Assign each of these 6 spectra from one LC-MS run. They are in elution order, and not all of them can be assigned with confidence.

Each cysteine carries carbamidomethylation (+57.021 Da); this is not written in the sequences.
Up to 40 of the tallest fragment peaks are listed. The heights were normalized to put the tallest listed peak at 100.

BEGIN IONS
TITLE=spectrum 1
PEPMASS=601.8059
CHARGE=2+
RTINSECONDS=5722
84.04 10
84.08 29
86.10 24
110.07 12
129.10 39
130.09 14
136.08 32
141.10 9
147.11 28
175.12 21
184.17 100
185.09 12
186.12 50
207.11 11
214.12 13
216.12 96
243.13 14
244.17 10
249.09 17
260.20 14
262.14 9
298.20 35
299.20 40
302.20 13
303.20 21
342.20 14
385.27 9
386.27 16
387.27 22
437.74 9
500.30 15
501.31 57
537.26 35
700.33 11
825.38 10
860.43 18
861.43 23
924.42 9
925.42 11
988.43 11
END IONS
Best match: GERLDELQDK
Confidence in the match: 90%
Fragment assignments: 84.04: Imm-E-H2O | 84.08: Imm-K-NH3 | 86.10: Imm-L/I | 129.10: y1-H2O | 130.09: y1-NH3 | 147.11: y1 | 262.14: y2 | 700.33: b6 | 860.43: y7

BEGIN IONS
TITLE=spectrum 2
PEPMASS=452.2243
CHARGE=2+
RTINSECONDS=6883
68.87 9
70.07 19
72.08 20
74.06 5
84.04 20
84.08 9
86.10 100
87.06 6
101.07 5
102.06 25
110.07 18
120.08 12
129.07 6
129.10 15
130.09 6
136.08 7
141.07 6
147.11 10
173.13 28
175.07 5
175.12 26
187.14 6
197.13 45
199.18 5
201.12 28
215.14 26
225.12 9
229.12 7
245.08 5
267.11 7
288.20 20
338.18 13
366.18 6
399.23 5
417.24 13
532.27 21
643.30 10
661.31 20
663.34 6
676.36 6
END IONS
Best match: ELEDELR
Confidence in the match: 99%
Fragment assignments: 84.04: Imm-E-H2O | 86.10: Imm-L/I | 102.06: a1 | 175.12: y1 | 215.14: a2 | 225.12: b2-H2O | 245.08: int. ED | 288.20: y2 | 399.23: y3-H2O | 417.24: y3 | 532.27: y4 | 643.30: y5-H2O | 661.31: y5

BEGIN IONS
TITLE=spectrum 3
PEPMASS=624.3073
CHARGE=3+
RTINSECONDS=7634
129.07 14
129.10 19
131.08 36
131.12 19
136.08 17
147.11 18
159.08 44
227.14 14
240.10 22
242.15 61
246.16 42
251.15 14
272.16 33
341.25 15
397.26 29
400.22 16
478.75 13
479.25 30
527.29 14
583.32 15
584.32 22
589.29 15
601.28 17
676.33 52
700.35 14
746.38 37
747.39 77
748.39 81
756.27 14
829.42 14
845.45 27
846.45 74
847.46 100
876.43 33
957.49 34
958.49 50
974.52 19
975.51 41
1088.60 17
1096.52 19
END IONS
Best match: KVIPDPDSEDVSEVDAR
Confidence in the match: 90%
Fragment assignments: 246.16: y2 | 341.25: b3 | 589.29: y5 | 676.33: y6 | 748.39: b7-NH3 | 1096.52: b10
Probably mixed in: SALQVYADHLK/2 at m/z 622.84, with 147.11: y1 | 159.08: b2 | 272.16: b3 | 397.26: y3 | 400.22: b4 | 746.38: y6 | 845.45: y7

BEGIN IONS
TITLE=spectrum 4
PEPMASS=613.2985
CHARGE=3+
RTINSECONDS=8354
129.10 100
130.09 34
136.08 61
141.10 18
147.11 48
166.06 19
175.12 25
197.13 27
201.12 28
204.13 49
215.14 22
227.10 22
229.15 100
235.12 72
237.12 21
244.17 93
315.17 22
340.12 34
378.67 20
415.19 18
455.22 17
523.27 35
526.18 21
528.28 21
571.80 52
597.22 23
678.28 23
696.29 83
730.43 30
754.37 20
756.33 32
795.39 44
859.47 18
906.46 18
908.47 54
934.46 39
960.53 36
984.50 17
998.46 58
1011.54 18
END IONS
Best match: VAGEHSDPHLSDFLEGK
Confidence in the match: 90%
Fragment assignments: 129.10: y1-H2O | 130.09: y1-NH3 | 147.11: y1 | 204.13: y2 | 315.17: y3-H2O | 340.12: int. HSD | 523.27: y9 2+ | 571.80: y10 2+ | 678.28: b7-H2O | 696.29: b7 | 795.39: y7 | 908.47: y8

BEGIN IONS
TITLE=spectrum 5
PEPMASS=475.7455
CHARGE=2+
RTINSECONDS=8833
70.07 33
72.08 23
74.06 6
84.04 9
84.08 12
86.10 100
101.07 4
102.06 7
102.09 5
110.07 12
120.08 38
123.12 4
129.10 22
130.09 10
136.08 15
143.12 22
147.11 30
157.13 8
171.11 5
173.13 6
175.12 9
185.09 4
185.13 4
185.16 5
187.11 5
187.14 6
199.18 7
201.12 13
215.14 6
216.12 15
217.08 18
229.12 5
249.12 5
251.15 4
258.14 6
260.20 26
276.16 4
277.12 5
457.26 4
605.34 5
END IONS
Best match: GLFEIDEK
Confidence in the match: 45%
Could also be: VAEFDLEK, 40%
More than one sequence is compatible with the scan.
Fragment assignments for the leading candidate: 84.04: Imm-E-H2O | 84.08: Imm-K-NH3 | 86.10: Imm-L/I | 102.06: Imm-E | 120.08: Imm-F | 129.10: y1-H2O | 130.09: y1-NH3 | 143.12: a2 | 147.11: y1 | 171.11: b2 | 201.12: int. ID-CO | 229.12: int. ID | 249.12: int. FE-CO | 258.14: y2-H2O | 276.16: y2 | 277.12: int. FE

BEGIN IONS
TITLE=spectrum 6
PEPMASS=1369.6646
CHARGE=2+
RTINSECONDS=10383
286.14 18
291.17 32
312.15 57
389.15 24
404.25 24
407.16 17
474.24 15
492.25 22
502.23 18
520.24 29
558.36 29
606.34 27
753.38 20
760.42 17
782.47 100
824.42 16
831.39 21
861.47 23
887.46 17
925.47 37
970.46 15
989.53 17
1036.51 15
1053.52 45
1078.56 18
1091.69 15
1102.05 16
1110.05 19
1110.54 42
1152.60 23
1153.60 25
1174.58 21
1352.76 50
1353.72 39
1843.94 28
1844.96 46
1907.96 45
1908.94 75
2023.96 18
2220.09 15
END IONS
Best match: IGDSFPVDPNNTESLVQTAM(+15.99)TTLGSK
Confidence in the match: 90%
Fragment assignments: 286.14: b3 | 291.17: y3 | 312.15: int. PVD | 404.25: y4 | 407.16: int. GDSF | 492.25: a5 | 502.23: b5-H2O | 520.24: b5 | 606.34: y6 | 753.38: y7 | 760.42: y8-CH4SO | 824.42: y8 | 831.39: b8 | 861.47: y9-CH4SO | 925.47: y9 | 989.53: y10-CH4SO | 1036.51: y10-NH3 | 1053.52: y10 | 1110.05: y21 2+ | 1152.60: y11 | 1153.60: y11 iso1 | 1174.58: y22-H2O 2+ | 1843.94: y18-CH4SO | 1844.96: y18-CH4SO iso1 | 1907.96: y18

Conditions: The sample comes from Danio rerio. Proteomics of whole brain homogenates from zebrafish larvae carrying the gabra1 sa43718 nonsense allele compared with wildtype siblings. Pools of nine brains per genotype with two biological replicates were analysed to find proteins with abnormal expression after loss of gabra1 function. Experimental condition: material: whole brain homogenate. Protease: trypsin. The instrument used was Q Exactive.